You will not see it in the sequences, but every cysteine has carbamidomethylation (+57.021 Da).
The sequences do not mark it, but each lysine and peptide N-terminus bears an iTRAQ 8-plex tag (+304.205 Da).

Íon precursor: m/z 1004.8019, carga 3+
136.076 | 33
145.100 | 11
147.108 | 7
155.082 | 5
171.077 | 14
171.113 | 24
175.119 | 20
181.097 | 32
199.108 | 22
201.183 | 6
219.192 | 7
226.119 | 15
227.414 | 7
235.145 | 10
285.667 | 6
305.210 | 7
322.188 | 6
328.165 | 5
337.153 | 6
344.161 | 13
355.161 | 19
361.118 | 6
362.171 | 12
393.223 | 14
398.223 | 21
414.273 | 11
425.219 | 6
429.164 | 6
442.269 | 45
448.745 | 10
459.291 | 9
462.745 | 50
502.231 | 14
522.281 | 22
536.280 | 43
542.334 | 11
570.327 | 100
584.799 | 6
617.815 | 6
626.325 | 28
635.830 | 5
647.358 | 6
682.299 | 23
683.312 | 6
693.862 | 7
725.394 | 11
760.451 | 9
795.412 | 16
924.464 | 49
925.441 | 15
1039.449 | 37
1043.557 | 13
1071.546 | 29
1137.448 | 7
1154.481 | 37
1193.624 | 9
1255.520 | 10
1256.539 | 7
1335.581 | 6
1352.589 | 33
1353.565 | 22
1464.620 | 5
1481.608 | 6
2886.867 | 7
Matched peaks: {"y1 +R": 175.12, "y2 +F": 322.19, "y3 +A": 393.22, "y5 +CE": 682.30, "y8 +DEI": 1039.45, "y9 +N[+0.9840]": 1154.48, "y10 +T": 1255.52, "y11 +P": 1352.59, "y12 +E": 1481.61, "b1 +H": 442.27, "b2 +Q": 570.33, "b2++": 285.67, "b4++ +PQ": 398.22, "b5++ +E": 462.75, "b6 +F": 1071.55, "b6++": 536.28, "b7++ +P": 584.80, "y9-NH3": 1137.45, "y12-NH3": 1464.62, "b8-H2O++": 626.33, "a1": 414.27, "a2": 542.33, "a6": 1043.56, "int(PT-CO)": 171.11, "int(PT-H2O)": 181.10, "int(PT)": 199.11, "int(QP)": 226.12, "int(PTY-H2O)": 344.16, "int(PQE)": 355.16, "int(CEA)": 361.12, "int(PTY)": 362.17, "int(PTN[+0.9840]D)": 429.16, "int(PQEF)": 502.23, "imm Y": 136.08, "whole tag": 305.21}
Ranked matches:
#1 HQPQEFPTYVEPTN[+0.9840]DEICEAFR, very strong, 99%
PTMs: deamidation on N14
Molecular formula: C126[13C]7H194N33[15N]O44S
Monoisotopic mass: 3011.3914 Da
Precursor error: -2.5 ppm
Explained intensity: 71%
Bonds covered: 15 of 21
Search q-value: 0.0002
Stretches of unproven order: P3-Q4, T8-V10, D15-I17, C18-E19

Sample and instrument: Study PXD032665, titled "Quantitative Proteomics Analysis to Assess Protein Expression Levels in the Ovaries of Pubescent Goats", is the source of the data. The sample comes from Capra hircus. Sample details: strain: Anhui white goat; material: ovary; itraq mix: prepubertal and pubertal ovaries. Peptides were generated by digestion with trypsin. The mass spectrometer used for acquisition was Q Exactive HF.